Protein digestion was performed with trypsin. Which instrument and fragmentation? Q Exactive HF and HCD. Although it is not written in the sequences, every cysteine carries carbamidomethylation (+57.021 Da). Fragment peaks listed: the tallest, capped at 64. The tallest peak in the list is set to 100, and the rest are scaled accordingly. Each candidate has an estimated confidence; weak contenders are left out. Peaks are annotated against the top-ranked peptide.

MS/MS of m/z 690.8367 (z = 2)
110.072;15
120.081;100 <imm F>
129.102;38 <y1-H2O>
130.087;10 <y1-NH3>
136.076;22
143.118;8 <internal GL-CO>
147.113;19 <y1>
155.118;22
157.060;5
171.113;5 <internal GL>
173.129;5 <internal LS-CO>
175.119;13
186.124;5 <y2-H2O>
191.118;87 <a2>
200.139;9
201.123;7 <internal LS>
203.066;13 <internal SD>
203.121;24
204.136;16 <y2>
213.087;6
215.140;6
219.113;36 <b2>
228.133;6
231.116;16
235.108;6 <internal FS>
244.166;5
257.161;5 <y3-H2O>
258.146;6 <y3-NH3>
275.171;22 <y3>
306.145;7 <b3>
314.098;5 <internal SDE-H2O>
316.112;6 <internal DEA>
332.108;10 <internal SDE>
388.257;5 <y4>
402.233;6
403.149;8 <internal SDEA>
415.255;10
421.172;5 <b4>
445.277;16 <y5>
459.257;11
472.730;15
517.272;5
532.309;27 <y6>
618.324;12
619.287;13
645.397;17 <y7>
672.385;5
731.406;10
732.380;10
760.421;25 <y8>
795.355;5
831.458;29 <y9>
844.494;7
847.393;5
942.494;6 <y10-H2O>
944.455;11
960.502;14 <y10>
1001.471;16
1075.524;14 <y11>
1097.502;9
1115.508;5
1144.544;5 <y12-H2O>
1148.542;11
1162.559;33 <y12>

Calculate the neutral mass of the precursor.
Multiplying (m/z − 1.00728) by 2 gives a neutral mass of 1379.659 Da.

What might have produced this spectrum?
AFSDEADLSGLAGK
Probability: 99%

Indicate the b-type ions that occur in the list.
b2, b3 and b4.

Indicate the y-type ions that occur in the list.
y1, y2, y3, y4, y5, y6, y7, y8, y9, y10, y11 and y12.

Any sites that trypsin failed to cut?
Count: 0.

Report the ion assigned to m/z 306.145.
Peak at m/z 306.145, assigned b3: the first 3 residues (AFS), charge 1+.